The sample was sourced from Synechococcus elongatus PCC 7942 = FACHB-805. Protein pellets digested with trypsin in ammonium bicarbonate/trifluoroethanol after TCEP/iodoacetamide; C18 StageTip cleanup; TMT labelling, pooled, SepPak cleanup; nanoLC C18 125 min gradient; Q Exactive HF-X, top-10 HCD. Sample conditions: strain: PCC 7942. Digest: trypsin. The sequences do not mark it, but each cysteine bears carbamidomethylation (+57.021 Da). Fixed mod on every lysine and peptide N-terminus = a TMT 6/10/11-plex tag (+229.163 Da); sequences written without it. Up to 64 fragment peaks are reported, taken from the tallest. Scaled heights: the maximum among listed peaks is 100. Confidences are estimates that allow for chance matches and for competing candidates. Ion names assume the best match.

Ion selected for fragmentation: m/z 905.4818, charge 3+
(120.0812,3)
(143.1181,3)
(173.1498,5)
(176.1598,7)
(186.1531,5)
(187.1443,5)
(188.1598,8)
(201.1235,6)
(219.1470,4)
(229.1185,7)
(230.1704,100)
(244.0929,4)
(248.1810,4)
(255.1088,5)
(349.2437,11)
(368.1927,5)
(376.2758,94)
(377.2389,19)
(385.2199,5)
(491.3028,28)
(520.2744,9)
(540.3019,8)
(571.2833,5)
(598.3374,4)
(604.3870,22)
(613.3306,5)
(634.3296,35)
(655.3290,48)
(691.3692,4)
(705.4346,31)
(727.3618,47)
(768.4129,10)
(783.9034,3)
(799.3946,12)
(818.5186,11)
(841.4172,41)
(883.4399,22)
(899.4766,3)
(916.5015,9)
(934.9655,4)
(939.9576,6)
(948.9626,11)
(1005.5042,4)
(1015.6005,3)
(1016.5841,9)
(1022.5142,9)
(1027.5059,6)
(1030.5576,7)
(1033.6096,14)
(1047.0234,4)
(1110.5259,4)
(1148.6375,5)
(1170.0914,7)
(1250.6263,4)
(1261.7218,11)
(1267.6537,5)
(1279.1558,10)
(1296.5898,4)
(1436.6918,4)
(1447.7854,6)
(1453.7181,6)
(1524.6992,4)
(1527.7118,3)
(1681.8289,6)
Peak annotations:
- imm. F, 120.0812
- internal SL, 201.1235
- internal DL, 229.1185
- intact tag, 230.1704
- internal DQ, 244.0929
- a1, 349.2437
- y1, 376.2758
- b1, 377.2389
- internal LDR, 385.2199
- y2, 491.3028
- b6^2+, 520.2744
- b2, 540.3019
- y3, 604.3870
- b8^2+, 634.3296
- b3, 655.3290
- y4, 705.4346
- b10^2+, 727.3618
- b4, 768.4129
- b11^2+, 783.9034
- y5, 818.5186
- b12^2+, 841.4172
- b5, 883.4399
- parent-H2O^3+, 899.4766
- y14^2+, 916.5015
- b14-H2O^2+, 939.9576
- b14^2+, 948.9626
- b15^2+, 1005.5042
- y7-H2O, 1015.6005
- y7-NH3, 1016.5841
- b6-NH3, 1022.5142
- y16^2+, 1030.5576
- y7, 1033.6096
- b16-H2O^2+, 1047.0234
- y8, 1148.6375
- b18^2+, 1170.0914
- b8-NH3, 1250.6263
- y9, 1261.7218
- b8, 1267.6537
- b10-NH3, 1436.6918
- y11, 1447.7854
- b10, 1453.7181
- b12, 1681.8289
Leading candidate: FYDLDRLDADLDQSLTLDK - 99%
Modified residues: only the fixed ones
Formula: C115[13C]8H194N26[15N]2O40
Monoisotopic mass: 2713.4216 Da
Matched intensity: 86%
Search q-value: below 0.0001
Precursor neutral mass: 2713.424 Da
Residues whose order the peaks leave open: L7-D8, A9-D10, Q13-S14